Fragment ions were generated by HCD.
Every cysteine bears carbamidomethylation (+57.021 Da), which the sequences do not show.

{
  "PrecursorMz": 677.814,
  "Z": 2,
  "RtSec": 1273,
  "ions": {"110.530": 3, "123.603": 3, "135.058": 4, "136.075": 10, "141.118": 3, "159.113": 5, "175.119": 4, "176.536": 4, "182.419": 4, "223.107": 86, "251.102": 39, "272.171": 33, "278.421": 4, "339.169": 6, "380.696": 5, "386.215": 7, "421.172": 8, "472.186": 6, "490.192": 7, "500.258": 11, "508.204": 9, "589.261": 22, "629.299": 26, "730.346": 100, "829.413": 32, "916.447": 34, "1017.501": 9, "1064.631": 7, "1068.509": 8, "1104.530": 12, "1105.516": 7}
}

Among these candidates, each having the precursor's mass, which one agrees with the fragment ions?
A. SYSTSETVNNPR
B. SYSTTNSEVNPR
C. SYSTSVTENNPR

C

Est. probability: 0.99
Fragment ions: y1 +R = 175.119; y2 +P = 272.171; y3 +N = 386.215; y4 +N = 500.258; y5 +E = 629.299; y6 +T = 730.346; y7 +V = 829.413; y8 +S = 916.447; y9 +T = 1017.501; y10 +S = 1104.530; b2 +SY = 251.102; b4-H2O = 421.172; b5-H2O = 508.204; a2 = 223.107; imm. Y = 136.075